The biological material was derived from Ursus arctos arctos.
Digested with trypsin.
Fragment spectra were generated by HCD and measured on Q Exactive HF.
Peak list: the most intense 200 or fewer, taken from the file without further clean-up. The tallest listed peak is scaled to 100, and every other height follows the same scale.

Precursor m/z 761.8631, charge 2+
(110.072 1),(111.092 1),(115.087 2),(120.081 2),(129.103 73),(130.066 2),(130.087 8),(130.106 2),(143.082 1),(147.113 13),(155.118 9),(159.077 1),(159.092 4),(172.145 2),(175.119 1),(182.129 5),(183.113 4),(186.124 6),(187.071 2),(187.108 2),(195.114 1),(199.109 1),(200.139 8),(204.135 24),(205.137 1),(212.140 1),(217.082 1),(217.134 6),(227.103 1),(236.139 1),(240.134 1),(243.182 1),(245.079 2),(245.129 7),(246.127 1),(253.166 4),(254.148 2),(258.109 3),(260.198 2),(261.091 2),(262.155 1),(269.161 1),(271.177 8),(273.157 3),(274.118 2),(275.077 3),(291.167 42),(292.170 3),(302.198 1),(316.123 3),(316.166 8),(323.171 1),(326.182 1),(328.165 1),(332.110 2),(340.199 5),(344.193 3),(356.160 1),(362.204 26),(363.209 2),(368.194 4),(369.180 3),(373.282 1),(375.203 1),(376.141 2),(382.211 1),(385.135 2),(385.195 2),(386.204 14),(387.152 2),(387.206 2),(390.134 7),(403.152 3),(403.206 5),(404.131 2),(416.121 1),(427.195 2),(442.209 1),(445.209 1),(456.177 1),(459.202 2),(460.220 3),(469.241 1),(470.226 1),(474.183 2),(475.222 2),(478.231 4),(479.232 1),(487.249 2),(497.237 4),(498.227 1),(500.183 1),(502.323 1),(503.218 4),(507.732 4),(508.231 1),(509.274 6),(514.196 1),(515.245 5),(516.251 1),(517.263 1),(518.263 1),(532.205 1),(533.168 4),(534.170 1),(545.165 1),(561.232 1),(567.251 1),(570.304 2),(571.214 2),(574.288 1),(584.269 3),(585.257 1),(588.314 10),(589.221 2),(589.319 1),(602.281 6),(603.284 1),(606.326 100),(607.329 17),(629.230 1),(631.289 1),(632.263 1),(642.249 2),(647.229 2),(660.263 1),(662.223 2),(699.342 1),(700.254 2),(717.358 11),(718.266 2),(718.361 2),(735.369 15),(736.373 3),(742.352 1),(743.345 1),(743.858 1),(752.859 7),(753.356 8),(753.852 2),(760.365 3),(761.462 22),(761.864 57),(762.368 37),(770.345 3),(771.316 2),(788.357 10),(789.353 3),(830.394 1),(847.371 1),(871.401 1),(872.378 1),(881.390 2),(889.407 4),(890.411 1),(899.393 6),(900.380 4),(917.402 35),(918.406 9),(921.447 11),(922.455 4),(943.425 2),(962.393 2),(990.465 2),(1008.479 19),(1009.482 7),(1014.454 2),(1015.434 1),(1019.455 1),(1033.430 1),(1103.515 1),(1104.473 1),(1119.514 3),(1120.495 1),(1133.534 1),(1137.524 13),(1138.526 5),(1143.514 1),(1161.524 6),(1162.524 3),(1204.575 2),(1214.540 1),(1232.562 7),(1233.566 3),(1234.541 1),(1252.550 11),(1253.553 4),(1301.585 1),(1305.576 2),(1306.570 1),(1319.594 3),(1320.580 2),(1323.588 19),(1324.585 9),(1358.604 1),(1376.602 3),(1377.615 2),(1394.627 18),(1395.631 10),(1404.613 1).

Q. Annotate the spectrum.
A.
606.33,y6
129.10,y1-H2O
761.86,p^2+
291.17,y3
762.37,p^2+ 13C
917.40,b8
362.20,y4
204.14,y2
1323.59,y12
1008.48,y9
1394.63,y13
607.33,y6 13C
735.37,y7
386.20,b4
147.11,y1
1137.52,y10
717.36,y7-H2O
921.45,y8
1252.55,y11
588.31,y6-H2O
788.36,b7
1395.63,y13 13C
918.41,b8 13C
1324.59,y12 13C
200.14,b2
130.09,y1-NH3
753.36,p-NH3^2+
271.18,b3
316.17,PFA internal
245.13,PF internal
1232.56,b11
1009.48,y9 13C
752.86,p-H2O^2+
509.27,y5
899.39,b8-H2O
217.13,PF-CO internal
186.12,y2-H2O
1161.52,b10
602.28,b6
515.25,b5
182.13,b2-H2O
1138.53,y10 13C
253.17,b3-H2O
183.11,b2-NH3
1253.55,y11 13C
497.24,b5-H2O
507.73,b9^2+
922.46,y8 13C
900.38,b8-NH3
159.09,Imm-W
889.41,a8
1119.51,y10-H2O
1319.59,b12
760.37,a7
369.18,b4-NH3
770.35,b7-H2O
1233.57,b11 13C
1162.52,b10 13C
1376.60,b13
258.11,AAD internal
344.19,y4-H2O
273.16,y3-H2O
736.37,y7 13C
584.27,b6-H2O
292.17,y3 13C
789.35,b7 13C
460.22,PFASG internal
718.36,y7-H2O 13C
254.15,b3-NH3
487.25,a5
387.15,AADE internal
753.85,p-NH3^2+ 13C
130.11,y1-H2O 13C
120.08,Imm-F
274.12,SW internal
245.08,DE internal
187.07,AD internal
990.47,y9-H2O
1305.58,y12-H2O
363.21,y4 13C
387.21,b4 13C
1377.62,b13 13C
187.11,y2-NH3
172.15,a2
459.20,b8^2+
115.09,AA-CO internal
1014.45,b9
332.11,DES internal
1120.50,y10-NH3
516.25,b5 13C
159.08,AS internal
1214.54,b11-H2O
199.11,EP-CO internal
574.29,a6
585.26,b6-NH3
143.08,AA internal
1301.59,b12-H2O
890.41,a8 13C
1234.54,y11-H2O
445.21,EPFA internal
589.32,y6-H2O 13C
1133.53,a10
243.18,a3
205.14,y2 13C
227.10,EP internal
508.23,b9^2+ 13C
217.08,ES internal
532.21,ESWE internal
603.28,b6 13C
1306.57,y12-H2O 13C
1358.60,b13-H2O
1143.51,b10-H2O

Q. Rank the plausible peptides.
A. KAADESWEPFASGK, probability 99%

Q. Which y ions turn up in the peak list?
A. y1, y2, y3, y4, y5, y6, y7, y8, y9, y10, y11, y12 and y13.